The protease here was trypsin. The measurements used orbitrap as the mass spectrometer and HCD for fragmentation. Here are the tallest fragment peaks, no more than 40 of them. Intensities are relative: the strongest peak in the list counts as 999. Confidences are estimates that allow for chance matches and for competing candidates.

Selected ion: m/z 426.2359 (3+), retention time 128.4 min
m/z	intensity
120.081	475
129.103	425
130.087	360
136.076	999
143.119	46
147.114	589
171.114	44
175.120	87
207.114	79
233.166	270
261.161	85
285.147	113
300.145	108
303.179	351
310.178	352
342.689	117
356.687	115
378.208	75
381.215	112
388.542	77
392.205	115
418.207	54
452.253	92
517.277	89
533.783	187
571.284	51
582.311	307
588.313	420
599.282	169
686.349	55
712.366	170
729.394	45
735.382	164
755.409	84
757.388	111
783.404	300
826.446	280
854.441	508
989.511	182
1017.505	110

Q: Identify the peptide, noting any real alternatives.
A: LPTRDELAAYK 0.99

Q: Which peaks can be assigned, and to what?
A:
y1-H2O+: 129.103
y1-NH3+: 130.087
imm(Y): 136.076
y1+: 147.114
y2+: 310.178
b6++: 356.687
y3+: 381.215
y10+++: 388.542
y4+: 452.253
y9++: 533.783
y10++: 582.311
int. PTRDE: 599.282
b6+: 712.366
Probable second peptide in the scan: LFAVDQR [z=2] - y1+ 175.120, b2+ 261.161, y2+ 303.179, y3+ 418.207, y4+ 517.277, y5+ 588.313, y6+ 735.382